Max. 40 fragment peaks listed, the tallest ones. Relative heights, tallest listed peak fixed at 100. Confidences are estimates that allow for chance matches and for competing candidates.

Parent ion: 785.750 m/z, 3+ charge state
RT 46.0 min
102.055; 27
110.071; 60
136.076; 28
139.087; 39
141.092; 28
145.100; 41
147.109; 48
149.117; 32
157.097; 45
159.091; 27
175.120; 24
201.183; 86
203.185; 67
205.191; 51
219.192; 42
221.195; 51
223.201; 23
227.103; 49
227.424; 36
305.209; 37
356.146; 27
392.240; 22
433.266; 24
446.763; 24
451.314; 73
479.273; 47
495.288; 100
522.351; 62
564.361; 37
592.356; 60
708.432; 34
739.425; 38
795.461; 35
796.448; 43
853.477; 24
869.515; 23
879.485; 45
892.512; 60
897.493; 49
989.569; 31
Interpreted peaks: 451.314 is y1 +K[iTRAQ8plex], 522.351 is y2 +A, 708.432 is y3 +W, 795.461 is y4 +S, 892.512 is y5 +P, 446.763 is y5^2, 989.569 is y6 +P, 495.288 is y6^2, 392.240 is b1 +[iTRAQ8plex]-S, 479.273 is b2 +S, 592.356 is b3 +I, 739.425 is b4 +F, 796.448 is b5 +G, 897.493 is b6 +T, 879.485 is b6-H2O, 564.361 is a3, 227.103 is internal PE, 356.146 is internal PEE, 102.055 is imm E, 159.091 is imm W, 305.209 is cleaved tag
Sequence: [iTRAQ8plex]-SSIFGTPEENPPSWAK[iTRAQ8plex]
Certainty: very strong
Alternatives: -
Molecular formula: C93[13C]14H163N25[15N]2O32 | Calculated monoisotopic mass: 2354.2368 Da | Matched intensity: 54% | Cleavages seen: 12 of 15 | Precursor neutral mass: 2354.228 Da | Termini: one end was not made by the enzyme

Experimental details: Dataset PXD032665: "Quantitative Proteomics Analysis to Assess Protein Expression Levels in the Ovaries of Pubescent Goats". The specimen is from Capra hircus. Ovarian proteins extracted, trypsin digested, iTRAQ labelled and pooled; Easy-nLC 1200 C18 nano-LC (60 min gradient) coupled to Orbitrap Exploris 480, nano-ESI positive, data-dependent acquisition with HCD. Sample details: strain: Anhui white goat; material: ovary; itraq mix: prepubertal and pubertal ovaries. The protein sample was treated with trypsin for digestion.